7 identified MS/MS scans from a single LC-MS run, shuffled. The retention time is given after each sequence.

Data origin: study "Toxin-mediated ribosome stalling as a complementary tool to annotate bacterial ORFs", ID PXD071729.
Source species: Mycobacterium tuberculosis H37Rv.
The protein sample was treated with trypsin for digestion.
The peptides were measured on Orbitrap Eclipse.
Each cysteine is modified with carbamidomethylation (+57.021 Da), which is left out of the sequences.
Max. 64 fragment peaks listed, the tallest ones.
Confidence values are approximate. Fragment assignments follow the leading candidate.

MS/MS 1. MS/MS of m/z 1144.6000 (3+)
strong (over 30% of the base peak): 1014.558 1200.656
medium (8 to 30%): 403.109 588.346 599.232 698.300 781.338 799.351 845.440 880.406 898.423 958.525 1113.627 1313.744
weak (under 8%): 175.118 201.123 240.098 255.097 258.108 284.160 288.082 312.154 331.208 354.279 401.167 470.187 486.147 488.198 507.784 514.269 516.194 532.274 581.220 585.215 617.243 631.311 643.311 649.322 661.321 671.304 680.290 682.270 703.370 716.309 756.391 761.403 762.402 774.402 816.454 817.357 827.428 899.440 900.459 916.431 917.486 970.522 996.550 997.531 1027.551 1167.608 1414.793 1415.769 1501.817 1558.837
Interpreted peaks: 1014.558 (y10), 1200.656 (y12), 588.346 (y6), 1113.627 (y11), 698.300 (b7-H2O), 599.232 (b6-H2O), 898.423 (b9-H2O), 1313.744 (y13), 799.351 (b8-H2O), 403.109 (b4), 516.194 (b5), 661.321 (internal-PVSFTE), 617.243 (b6), 716.309 (b7), 703.370 (y7), 1558.837 (y16), 331.208 (y3), 916.431 (b9), 997.531 (y10-NH3), 488.198 (a5), 1414.793 (y14), 284.160 (internal-PVS), 175.118 (y1), 288.082 (b3), 401.167 (internal-GDDL), 507.784 (y10^2+), 996.550 (y10-H2O), 816.454 (y8), 532.274 (internal-PVSFT), 1501.817 (y15), 817.357 (b8), 201.123 (internal-TV)
Suggested sequence: DGDDLTVTVPVSFTELALGSTLSVPTLDGTVGVR
P(correct): 0.99
Other contenders: none
Eluted at 127.3 min

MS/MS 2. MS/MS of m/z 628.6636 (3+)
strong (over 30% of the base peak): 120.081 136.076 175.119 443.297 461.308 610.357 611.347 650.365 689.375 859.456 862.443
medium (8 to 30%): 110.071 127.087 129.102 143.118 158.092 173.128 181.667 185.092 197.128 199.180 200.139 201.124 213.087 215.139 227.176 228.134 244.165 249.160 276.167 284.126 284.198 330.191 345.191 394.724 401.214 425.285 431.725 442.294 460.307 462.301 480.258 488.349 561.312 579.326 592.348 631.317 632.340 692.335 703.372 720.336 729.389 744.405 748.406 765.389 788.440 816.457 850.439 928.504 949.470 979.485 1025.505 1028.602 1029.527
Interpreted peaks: 862.443 (y8), 136.076 (Y immonium), 175.119 (y1), 689.375 (b7), 650.365 (y6), 480.258 (y4), 561.312 (b6), 788.440 (b8), 765.389 (y7), 431.725 (y8^2+), 345.191 (b7^2+), 1025.505 (y9), 284.126 (internal-PDA), 110.071 (H immonium), 729.389 (b15-H2O^2+), 579.326 (y5), 394.724 (b8^2+), 158.092 (y1-NH3)
Suggested sequence: AGHPVVQVAYPDAVAYAR
P(correct): 0.99
Other contenders: none
Eluted at 88.8 min

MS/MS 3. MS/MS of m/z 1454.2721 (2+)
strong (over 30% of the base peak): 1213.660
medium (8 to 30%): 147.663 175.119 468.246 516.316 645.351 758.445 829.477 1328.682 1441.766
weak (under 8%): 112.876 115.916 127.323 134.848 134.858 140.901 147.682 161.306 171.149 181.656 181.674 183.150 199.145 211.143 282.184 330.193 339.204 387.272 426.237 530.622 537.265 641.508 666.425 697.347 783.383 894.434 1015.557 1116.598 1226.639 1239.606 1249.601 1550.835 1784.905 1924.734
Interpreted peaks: 1213.660 (y10), 1328.682 (y11), 829.477 (y7), 175.119 (y1), 1441.766 (y12), 758.445 (y6), 645.351 (y5), 468.246 (internal-PLAGE), 516.316 (y4), 282.184 (internal-PLA), 1015.557 (y8), 211.143 (internal-PL), 183.150 (internal-PL-CO), 339.204 (internal-PLAG), 1116.598 (y9), 199.145 (b2), 1226.639 (y22^2+), 387.272 (y3), 171.149 (a2), 666.425 (b7), 1784.905 (y15)
Suggested sequence: VVLGSPLAGESLDEVLDPTWAIEEIVR
P(correct): 0.99
Other contenders: none
Eluted at 128.3 min

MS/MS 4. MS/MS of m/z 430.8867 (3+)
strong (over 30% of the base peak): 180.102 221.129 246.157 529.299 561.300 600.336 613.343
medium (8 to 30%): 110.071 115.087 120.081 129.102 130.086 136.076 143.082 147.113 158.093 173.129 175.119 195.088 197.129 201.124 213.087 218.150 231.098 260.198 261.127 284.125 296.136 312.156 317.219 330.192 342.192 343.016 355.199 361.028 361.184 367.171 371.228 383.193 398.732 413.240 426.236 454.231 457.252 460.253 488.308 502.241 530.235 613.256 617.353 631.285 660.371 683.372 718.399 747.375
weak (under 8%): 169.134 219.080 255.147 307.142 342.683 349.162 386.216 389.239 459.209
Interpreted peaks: 246.157 (y2), 561.300 (y5), 367.171 (b4), 136.076 (Y immonium), 175.119 (y1), 530.235 (b5), 361.184 (y3), 660.371 (y6), 460.253 (y4), 631.285 (b6), 195.088 (b2), 110.071 (H immonium), 502.241 (a5), 158.093 (y1-NH3), 454.231 (y8-NH3^2+), 296.136 (b3), 349.162 (b4-H2O), 307.142 (b6-H2O^2+)
Suggested sequence: HGTAYTVTVDAR
P(correct): 0.99
Other contenders: none
Further peaks fit a co-eluting peptide: LM(ox)APDVAK, charge 2, m/z 430.73; its peaks: 147.113 (y1), 218.150 (y2), 261.127 (b2), 317.219 (y3), 529.299 (y5), 600.336 (y6), 747.375 (y7)
Eluted at 42.5 min

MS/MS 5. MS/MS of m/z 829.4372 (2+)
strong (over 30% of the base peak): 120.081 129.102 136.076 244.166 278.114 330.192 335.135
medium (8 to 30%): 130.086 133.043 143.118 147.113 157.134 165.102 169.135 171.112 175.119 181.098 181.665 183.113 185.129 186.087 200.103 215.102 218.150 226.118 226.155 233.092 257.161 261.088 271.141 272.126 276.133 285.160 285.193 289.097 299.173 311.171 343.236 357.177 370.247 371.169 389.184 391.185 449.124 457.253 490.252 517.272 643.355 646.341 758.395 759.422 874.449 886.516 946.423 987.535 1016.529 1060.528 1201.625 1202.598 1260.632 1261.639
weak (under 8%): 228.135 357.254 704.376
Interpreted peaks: 129.102 (y1-H2O), 147.113 (y1), 490.252 (y4), 646.341 (y6), 759.422 (y7), 185.129 (b2), 987.535 (y9), 157.134 (a2), 1261.639 (y12 isotope), 130.086 (y1-NH3), 391.185 (y3), 874.449 (y8), 1260.632 (y12), 299.173 (b4)
Suggested sequence: IAGGVDSALDIGVVDEK
P(correct): 0.99
Other contenders: none
Eluted at 89.3 min

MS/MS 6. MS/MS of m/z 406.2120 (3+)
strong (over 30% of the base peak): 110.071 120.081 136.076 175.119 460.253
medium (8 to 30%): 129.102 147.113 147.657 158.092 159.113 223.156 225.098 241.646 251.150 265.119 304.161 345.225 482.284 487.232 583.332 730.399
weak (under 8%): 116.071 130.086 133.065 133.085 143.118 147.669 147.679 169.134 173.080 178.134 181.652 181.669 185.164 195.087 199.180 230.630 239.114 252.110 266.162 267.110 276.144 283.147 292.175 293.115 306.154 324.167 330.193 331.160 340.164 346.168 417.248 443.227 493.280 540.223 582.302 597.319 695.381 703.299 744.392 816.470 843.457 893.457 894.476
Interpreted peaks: 110.071 (H immonium), 120.081 (F immonium), 136.076 (Y immonium), 175.119 (y1), 345.225 (y3), 482.284 (y4), 730.399 (y6), 583.332 (y5), 225.098 (b2), 241.646 (y4^2+), 487.232 (b4), 158.092 (y1-NH3), 324.167 (b3), 195.087 (internal-HG), 239.114 (internal-TH), 893.457 (y7), 306.154 (b3-H2O)
Suggested sequence: HSVYFTHGIR
P(correct): 0.99
Other contenders: none
Eluted at 91.6 min

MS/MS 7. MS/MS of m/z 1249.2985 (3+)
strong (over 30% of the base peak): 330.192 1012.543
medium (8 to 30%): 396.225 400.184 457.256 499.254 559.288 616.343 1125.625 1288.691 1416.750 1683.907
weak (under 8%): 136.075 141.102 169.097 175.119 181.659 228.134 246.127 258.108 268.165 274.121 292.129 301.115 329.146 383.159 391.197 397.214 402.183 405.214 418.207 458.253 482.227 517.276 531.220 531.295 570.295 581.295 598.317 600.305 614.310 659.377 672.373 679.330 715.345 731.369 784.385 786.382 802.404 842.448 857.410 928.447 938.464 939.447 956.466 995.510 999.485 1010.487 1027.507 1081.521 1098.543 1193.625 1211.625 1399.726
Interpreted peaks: 1012.543 (y9), 1125.625 (y10), 616.343 (y5), 1288.691 (y11), 559.288 (internal-PAVQY), 396.225 (internal-PAVQ), 400.184 (b4), 1416.750 (y12), 1683.907 (y15), 499.254 (b5), 175.119 (y1), 1098.543 (b12), 268.165 (internal-PAV), 802.404 (y7), 169.097 (internal-PA), 731.369 (y6), 517.276 (y4), 672.373 (internal-PAVQYI), 1027.507 (b11), 274.121 (internal-LC), 402.183 (internal-CLQ), 301.115 (internal-NGE), 482.227 (b5-NH3), 1010.487 (b11-NH3), 405.214 (internal-QYI), 1399.726 (y12-NH3), 258.108 (internal-QE), 418.207 (y3), 383.159 (b4-NH3), 1211.625 (b13), 141.102 (internal-PA-CO), 136.075 (Y immonium), 391.197 (internal-VQY), 956.466 (b10), 1081.521 (b12-NH3), 598.317 (b6), 995.510 (y9-NH3), 784.385 (b8), 531.220 (internal-CLQE), 939.447 (b10-NH3), 581.295 (b6-NH3), 458.253 (y8^2+), 938.464 (b10-H2O), 329.146 (internal-QEA), 228.134 (internal-VQ), 842.448 (y15^2+), 246.127 (internal-LC-CO), 1193.625 (b13-H2O), 292.129 (internal-QY)
Suggested sequence: VNGEVVADTAAALCLQEASYPAVQYIPLADVVQDR
P(correct): 0.98
Other contenders: none
Eluted at 116.2 min